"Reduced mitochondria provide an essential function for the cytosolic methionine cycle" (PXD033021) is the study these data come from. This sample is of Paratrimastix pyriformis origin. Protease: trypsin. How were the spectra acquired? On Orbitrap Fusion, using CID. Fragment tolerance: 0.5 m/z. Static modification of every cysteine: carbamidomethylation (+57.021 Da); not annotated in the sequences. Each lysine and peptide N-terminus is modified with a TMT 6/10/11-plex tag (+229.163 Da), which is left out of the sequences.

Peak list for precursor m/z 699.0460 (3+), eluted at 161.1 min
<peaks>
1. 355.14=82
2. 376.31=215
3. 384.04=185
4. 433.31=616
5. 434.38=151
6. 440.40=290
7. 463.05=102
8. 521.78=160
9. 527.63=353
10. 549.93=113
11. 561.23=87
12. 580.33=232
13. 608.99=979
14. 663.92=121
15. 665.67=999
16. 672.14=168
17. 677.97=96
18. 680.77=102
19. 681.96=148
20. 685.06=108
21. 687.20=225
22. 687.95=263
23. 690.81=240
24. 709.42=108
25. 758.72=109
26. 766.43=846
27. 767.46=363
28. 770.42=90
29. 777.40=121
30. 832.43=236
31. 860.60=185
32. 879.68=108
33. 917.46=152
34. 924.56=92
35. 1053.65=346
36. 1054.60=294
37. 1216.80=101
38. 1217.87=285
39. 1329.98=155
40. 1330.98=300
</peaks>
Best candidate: SLSFLFEYIGEM[Oxidation]GK (almost certain, 99%)
Mods: oxidation on M12
Molecular formula: C92[13C]8H153N17[15N]2O27S
Monoisotopic mass: 2094.1113 Da
Error: +2.3 ppm
Explained intensity: 68%
Backbone bonds with an ion: 9 of 13
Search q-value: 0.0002
From protein: Splicing factor 3B subunit 1 (PAPYR_8984, A0ABQ8UEZ7)
Position in protein: 704-717
Residues the ladder does not order: S1-L5
Peak annotations:
| m/z | ion |
|---|---|
| 376.31 | y1 |
| 433.31 | y2 |
| 580.33 | y3 |
| 709.42 | y4 |
| 355.14 | y4++ |
| 766.43 | y5 |
| 440.40 | y6++ |
| 521.78 | y7++ |
| 777.40 | b5 |
| 924.56 | b6 |
| 1053.65 | b7 |
| 527.63 | b7++ |
| 1216.80 | b8 |
| 608.99 | b8++ |
| 665.67 | b9++ |
| 758.72 | b11++ |
| 860.60 | b13++ |
| 685.06 | b10-H2O++ |
| 434.38 | y2 13C |
| 767.46 | y5 13C |
| 1054.60 | b7 13C |